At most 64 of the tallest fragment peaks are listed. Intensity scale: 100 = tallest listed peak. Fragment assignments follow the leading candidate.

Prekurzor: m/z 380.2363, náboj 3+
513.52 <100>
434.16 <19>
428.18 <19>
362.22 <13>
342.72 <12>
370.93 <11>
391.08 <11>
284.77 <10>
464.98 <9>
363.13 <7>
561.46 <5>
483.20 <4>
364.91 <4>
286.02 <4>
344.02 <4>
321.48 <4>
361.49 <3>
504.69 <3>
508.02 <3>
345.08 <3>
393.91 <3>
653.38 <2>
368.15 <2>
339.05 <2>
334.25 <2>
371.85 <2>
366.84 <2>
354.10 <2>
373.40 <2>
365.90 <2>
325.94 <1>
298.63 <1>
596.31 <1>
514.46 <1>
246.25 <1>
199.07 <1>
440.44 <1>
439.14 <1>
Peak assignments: 342.72 (y9^3+); 464.98 (y8^2+); 513.52 (y9^2+)
Peptide candidates:
- IPNRGIDLLK - confident
PTMs: none; Error: +0.1 ppm; Backbone bonds with an ion: 2 of 9; Protein match: Matrin-3 (MATR3, P43243); Observed mass: 1137.687 Da

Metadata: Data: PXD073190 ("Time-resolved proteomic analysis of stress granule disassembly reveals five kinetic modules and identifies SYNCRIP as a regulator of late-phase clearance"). Species of origin: Homo sapiens. Recorded for this sample: strain: HEK293T; material: stress granule cores (cells); genotype: Halo-FLAG-G3BP1 expression; treatment: sodium arsenite stress then recovery, VL1 UV crosslinking; dose: 300 µM arsenite, 30 min; extract: anti-FLAG immunoprecipitation of G3BP1-proximal proteins. Digestion enzyme: trypsin. Recorded with CID fragmentation (instrument: LTQ Orbitrap). MS2 resolution: low (0.5 m/z tolerance).